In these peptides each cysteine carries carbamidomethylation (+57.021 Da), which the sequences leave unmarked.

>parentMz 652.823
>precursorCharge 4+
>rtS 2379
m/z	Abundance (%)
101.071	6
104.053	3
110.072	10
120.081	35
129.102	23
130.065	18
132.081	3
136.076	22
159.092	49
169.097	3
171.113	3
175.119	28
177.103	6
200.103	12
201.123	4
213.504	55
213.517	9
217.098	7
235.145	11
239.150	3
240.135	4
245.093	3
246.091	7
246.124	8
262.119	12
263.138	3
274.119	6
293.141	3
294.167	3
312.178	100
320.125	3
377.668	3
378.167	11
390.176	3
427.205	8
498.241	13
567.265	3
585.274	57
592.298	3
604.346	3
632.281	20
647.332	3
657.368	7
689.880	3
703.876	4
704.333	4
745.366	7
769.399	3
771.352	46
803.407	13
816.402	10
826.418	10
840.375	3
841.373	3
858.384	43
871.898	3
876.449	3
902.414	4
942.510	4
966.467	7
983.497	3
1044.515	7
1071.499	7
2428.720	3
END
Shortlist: {"FNQKGEVYKAQIMNVSWSADHR": "99%"}
Modifications: none; Theoretical neutral mass: 2607.2652 Da; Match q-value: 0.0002; Organism: Homo sapiens; Neutral mass: 2607.263 Da
Peak labels: {"101.071": "imm(Q)", "104.053": "imm(M)", "110.072": "imm(H)", "120.081": "imm(F)", "136.076": "imm(Y)", "159.092": "imm(W)", "175.119": "y1", "200.103": "AQ internal", "235.145": "VY-CO internal", "245.093": "b2-NH3", "246.091": "MN internal", "246.124": "SW-CO internal", "262.119": "b2", "263.138": "VY internal", "274.119": "SW internal", "293.141": "y5^2+", "294.167": "y2-H2O", "312.178": "y2", "377.668": "y6-NH3^2+", "390.176": "b3", "427.205": "y3", "498.241": "y4", "567.265": "y5-H2O", "585.274": "y5", "647.332": "b11^2+", "703.876": "b12^2+", "704.333": "b6", "769.399": "b13^2+", "771.352": "y6", "803.407": "b7", "826.418": "b14^2+", "840.375": "y7-H2O", "841.373": "y7-H2O iso1", "858.384": "y7", "966.467": "b8", "1071.499": "y9"}

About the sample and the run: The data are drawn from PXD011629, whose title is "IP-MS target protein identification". Experimental condition: material: SDS-PAGE gel band of immunoprecipitate; treatment: immunoprecipitation with monoclonal antibody; extract: antibody pull-down, in-gel digest. The peptides come from proteins digested with trypsin. The spectra were recorded with HCD fragmentation.